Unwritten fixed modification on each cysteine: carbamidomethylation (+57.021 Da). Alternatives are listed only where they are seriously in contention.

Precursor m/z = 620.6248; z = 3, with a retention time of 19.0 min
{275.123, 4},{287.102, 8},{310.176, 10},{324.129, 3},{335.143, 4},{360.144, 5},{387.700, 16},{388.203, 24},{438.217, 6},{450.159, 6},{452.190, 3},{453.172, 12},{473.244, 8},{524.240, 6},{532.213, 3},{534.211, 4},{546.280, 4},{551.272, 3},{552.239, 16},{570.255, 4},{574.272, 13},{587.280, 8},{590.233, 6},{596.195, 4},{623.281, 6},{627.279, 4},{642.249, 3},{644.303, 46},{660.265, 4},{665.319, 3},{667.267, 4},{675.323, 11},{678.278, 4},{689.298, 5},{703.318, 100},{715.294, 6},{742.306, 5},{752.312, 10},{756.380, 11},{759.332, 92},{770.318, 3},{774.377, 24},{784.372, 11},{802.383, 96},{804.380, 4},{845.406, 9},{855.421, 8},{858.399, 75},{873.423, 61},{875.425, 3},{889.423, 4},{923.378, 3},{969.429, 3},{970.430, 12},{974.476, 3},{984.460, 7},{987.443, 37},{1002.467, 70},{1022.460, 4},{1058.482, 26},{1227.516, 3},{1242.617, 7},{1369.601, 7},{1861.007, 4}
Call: LHHGEEVAEVDGNYYK, confident
Modifications: none | Calculated monoisotopic mass: 1858.8486 Da | Mass error: +2.1 ppm | Matched intensity: 75% | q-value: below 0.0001 | Protein's organism: Flavobacterium johnsoniae | Precursor neutral mass: 1858.853 Da | Residues whose order the peaks leave open: L1-E5, Y15-K16
Fragment assignments:
{275.123, 4} internal-HH,{287.102, 8} unknown,{310.176, 10} y2+,{324.129, 3} internal-HGE,{335.143, 4} unknown,{360.144, 5} unknown,{387.700, 16} unknown,{388.203, 24} unknown,{438.217, 6} unknown,{450.159, 6} internal-DGNY,{452.190, 3} unknown,{453.172, 12} internal-HGEE,{473.244, 8} y3+,{524.240, 6} unknown,{532.213, 3} unknown,{534.211, 4} unknown,{546.280, 4} a5+,{551.272, 3} b10++,{552.239, 16} unknown,{570.255, 4} y4-NH3+,{574.272, 13} b5+,{587.280, 8} y4+,{590.233, 6} unknown,{596.195, 4} unknown,{623.281, 6} unknown,{627.279, 4} y5-NH3+,{642.249, 3} unknown,{644.303, 46} y5+,{660.265, 4} unknown,{665.319, 3} unknown,{667.267, 4} unknown,{675.323, 11} a6+,{678.278, 4} unknown,{689.298, 5} unknown,{703.318, 100} b6+,{715.294, 6} unknown,{742.306, 5} y6-NH3+,{752.312, 10} unknown,{756.380, 11} unknown,{759.332, 92} y6+,{770.318, 3} unknown,{774.377, 24} unknown,{784.372, 11} b7-H2O+,{802.383, 96} b7+,{804.380, 4} unknown,{845.406, 9} unknown,{855.421, 8} b8-H2O+,{858.399, 75} y7+,{873.423, 61} b8+,{875.425, 3} unknown,{889.423, 4} unknown,{923.378, 3} unknown,{969.429, 3} y8-H2O+,{970.430, 12} unknown,{974.476, 3} a9+,{984.460, 7} b9-H2O+,{987.443, 37} y8+,{1002.467, 70} b9+,{1022.460, 4} unknown,{1058.482, 26} y9+,{1227.516, 3} unknown,{1242.617, 7} unknown,{1369.601, 7} b13-H2O+,{1861.007, 4} unknown

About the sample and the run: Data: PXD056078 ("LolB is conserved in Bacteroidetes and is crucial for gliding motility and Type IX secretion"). Sample from Flavobacterium johnsoniae. Peptides were generated by digestion with trypsin. Spectrometer: timsTOF Pro.